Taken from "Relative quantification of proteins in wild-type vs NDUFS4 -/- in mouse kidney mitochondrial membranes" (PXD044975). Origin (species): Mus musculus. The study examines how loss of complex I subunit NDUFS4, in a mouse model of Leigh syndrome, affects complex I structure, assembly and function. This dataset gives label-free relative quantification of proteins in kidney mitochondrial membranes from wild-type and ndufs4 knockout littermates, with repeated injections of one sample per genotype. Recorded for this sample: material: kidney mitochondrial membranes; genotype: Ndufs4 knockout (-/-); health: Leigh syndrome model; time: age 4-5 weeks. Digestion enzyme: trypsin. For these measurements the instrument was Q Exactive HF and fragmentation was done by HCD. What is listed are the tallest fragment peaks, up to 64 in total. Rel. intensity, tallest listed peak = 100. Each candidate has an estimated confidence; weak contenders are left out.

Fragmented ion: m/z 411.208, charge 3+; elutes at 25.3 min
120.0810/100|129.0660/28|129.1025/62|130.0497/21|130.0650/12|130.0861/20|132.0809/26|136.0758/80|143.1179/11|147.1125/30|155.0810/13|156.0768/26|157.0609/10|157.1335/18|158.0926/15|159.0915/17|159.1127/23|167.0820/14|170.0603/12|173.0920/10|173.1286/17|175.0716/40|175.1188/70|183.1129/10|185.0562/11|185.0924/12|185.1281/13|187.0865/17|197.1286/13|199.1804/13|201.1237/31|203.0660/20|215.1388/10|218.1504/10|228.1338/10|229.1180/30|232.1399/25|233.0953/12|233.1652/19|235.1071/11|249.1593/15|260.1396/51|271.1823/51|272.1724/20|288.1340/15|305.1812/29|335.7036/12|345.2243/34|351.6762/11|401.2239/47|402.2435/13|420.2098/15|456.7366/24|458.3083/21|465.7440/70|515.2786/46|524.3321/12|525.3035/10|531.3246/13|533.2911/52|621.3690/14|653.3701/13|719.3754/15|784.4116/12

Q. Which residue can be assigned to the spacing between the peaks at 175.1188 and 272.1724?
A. Here the gap is 97.0536, a match for proline (P) with its residue mass of 97.0528.

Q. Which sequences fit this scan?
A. DSVEMEIRPR [99%]

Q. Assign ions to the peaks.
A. 158.0926 y1-17, 175.0716 a2, 175.1188 y1, 185.0562 b2-18, 203.0660 b2, 271.1823 y4^2+, 272.1724 y2, 335.7036 y5^2+, 401.2239 y6^2+, 456.7366 y7-18^2+, 465.7440 y7^2+, 515.2786 y8^2+, 524.3321 y4-17, 653.3701 y5-17, 784.4116 y6-17

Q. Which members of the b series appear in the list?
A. b2.

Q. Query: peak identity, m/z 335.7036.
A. You are looking at y5^2+ at m/z 335.7036, which corresponds to the last 5 residues (EIRPR), charge 2+.

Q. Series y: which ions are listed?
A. y1, y2, y4, y5, y6, y7 and y8.

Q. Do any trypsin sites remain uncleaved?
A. Zero.